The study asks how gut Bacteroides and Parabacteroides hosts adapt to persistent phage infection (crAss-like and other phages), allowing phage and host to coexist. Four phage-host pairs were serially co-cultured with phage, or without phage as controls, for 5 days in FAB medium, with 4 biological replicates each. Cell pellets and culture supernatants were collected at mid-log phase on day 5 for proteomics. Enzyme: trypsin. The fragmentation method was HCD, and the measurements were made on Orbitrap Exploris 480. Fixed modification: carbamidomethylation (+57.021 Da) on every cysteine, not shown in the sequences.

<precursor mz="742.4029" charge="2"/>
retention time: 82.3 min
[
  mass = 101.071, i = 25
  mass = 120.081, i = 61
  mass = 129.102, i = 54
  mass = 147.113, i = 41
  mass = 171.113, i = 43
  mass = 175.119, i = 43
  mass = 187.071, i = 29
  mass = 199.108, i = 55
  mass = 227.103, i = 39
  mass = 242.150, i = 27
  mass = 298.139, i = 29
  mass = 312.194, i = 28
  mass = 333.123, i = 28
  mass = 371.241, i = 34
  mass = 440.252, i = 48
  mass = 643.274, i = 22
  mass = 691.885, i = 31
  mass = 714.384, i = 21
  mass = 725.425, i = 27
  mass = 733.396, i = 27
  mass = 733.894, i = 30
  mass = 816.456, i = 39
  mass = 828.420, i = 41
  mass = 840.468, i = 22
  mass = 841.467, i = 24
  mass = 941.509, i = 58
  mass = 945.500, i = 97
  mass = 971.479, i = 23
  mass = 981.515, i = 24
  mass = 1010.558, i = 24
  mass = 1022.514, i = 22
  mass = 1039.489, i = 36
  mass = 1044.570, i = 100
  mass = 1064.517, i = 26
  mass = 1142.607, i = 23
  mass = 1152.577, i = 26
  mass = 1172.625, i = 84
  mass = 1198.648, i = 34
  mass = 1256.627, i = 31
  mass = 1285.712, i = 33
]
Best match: TPIQVESDLLAAAR - good
Modifications: none; Calculated monoisotopic mass: 1482.8042 Da; Mass error: -8.7 ppm; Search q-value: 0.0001; Measured neutral mass: 1482.791 Da
Labelled peaks: 175.12 (y1 +R) | 816.46 (y8) | 945.50 (y9 +E) | 1044.57 (y10 +V) | 1172.63 (y11 +Q) | 1285.71 (y12 +I) | 691.89 (y13++ +P) | 199.11 (b2 +TP) | 312.19 (b3 +I) | 440.25 (b4 +Q) | 171.11 (a2) | 733.89 (precursor-NH3++) | 242.15 (int IQ) | 101.07 (imm(Q))